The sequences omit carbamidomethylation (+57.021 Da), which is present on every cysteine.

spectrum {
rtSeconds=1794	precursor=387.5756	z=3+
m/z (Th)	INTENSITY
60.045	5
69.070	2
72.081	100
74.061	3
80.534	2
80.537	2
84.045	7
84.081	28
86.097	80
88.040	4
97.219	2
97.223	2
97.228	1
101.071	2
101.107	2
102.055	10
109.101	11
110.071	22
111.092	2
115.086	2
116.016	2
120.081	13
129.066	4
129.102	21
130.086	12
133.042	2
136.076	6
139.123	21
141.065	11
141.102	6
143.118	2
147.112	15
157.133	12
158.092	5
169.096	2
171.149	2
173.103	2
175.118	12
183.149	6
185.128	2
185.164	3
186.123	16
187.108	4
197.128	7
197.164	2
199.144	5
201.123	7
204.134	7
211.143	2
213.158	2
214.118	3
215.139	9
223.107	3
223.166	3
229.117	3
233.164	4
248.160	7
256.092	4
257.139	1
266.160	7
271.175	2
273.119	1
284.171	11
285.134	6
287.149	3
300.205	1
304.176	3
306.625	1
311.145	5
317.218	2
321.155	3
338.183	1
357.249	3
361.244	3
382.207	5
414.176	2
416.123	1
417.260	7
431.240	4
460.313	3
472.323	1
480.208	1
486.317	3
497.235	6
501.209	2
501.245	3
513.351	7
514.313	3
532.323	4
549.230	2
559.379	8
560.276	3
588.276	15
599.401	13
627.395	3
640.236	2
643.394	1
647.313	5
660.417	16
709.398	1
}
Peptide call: KIPLPTQVHK
Confidence: 0.65
Fragment ions: 72.081 = Imm-V | 74.061 = y1 2+ | 84.045 = Imm-Q-NH3 | 84.081 = Imm-K-NH3 | 86.097 = Imm-L/I | 101.071 = Imm-Q | 101.107 = a1 | 110.071 = Imm-H | 129.102 = y1-H2O | 130.086 = y1-NH3 | 147.112 = y1 | 266.160 = y2-H2O | 284.171 = y2 | 709.398 = y6

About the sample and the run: The sample material stems from Schistosoma mansoni. The sample: material: esophageal fragment of adult worm; time: adult, 45 days after mouse infection. The protease used was trypsin. The spectra were recorded on Q Exactive HF.